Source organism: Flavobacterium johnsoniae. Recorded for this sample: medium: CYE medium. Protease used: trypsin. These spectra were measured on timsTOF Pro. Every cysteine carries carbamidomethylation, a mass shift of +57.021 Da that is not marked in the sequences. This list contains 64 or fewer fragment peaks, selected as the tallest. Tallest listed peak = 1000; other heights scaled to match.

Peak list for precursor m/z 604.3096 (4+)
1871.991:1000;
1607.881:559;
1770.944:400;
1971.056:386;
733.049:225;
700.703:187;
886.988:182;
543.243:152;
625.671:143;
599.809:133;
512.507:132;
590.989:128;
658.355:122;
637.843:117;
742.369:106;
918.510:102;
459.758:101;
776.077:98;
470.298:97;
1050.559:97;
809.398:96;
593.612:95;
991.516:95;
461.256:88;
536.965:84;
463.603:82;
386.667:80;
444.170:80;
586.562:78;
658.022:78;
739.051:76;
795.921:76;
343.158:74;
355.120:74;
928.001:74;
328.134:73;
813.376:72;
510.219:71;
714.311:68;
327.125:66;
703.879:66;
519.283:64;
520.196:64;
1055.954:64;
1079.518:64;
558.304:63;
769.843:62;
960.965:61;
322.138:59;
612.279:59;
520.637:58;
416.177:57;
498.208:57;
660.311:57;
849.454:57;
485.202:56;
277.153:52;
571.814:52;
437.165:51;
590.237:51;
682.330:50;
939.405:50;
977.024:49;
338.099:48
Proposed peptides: {"AENEVTYGYLDKIPFREELK": "probable, 90%"}
Elemental formula: C110H168N26O35
Share of listed intensity explained: 52%
From protein: prolyl oligopeptidase (SAMN05444388_101632, A0A1M5GZK3)
Protein positions: 60-79
Precursor neutral mass: 2413.209 Da
Matched peaks:
1871.991:1000 <y15>;
1607.881:559 <y13>;
1770.944:400 <y14>;
1971.056:386 <y16>;
733.049:225 <none>;
700.703:187 <y17³⁺>;
886.988:182 <none>;
543.243:152 <b5>;
625.671:143 <none>;
599.809:133 <prec-H2O⁴⁺>;
512.507:132 <none>;
590.989:128 <y14³⁺>;
658.355:122 <none>;
637.843:117 <none>;
742.369:106 <none>;
918.510:102 <y7>;
459.758:101 <y7²⁺>;
776.077:98 <none>;
470.298:97 <internal LDKI>;
1050.559:97 <y17²⁺>;
809.398:96 <none>;
593.612:95 <none>;
991.516:95 <none>;
461.256:88 <none>;
536.965:84 <none>;
463.603:82 <none>;
386.667:80 <none>;
444.170:80 <b4>;
586.562:78 <none>;
658.022:78 <none>;
739.051:76 <none>;
795.921:76 <y13-NH3²⁺>;
343.158:74 <none>;
355.120:74 <none>;
928.001:74 <y15-NH3²⁺>;
328.134:73 <none>;
813.376:72 <none>;
510.219:71 <none>;
714.311:68 <none>;
327.125:66 <none>;
703.879:66 <none>;
519.283:64 <none>;
520.196:64 <none>;
1055.954:64 <none>;
1079.518:64 <none>;
558.304:63 <none>;
769.843:62 <none>;
960.965:61 <none>;
322.138:59 <internal TYG>;
612.279:59 <none>;
520.637:58 <none>;
416.177:57 <a4>;
498.208:57 <none>;
660.311:57 <none>;
849.454:57 <none>;
485.202:56 <internal TYGY>;
277.153:52 <internal YL>;
571.814:52 <none>;
437.165:51 <none>;
590.237:51 <none>;
682.330:50 <none>;
939.405:50 <none>;
977.024:49 <y16-H2O²⁺>;
338.099:48 <none>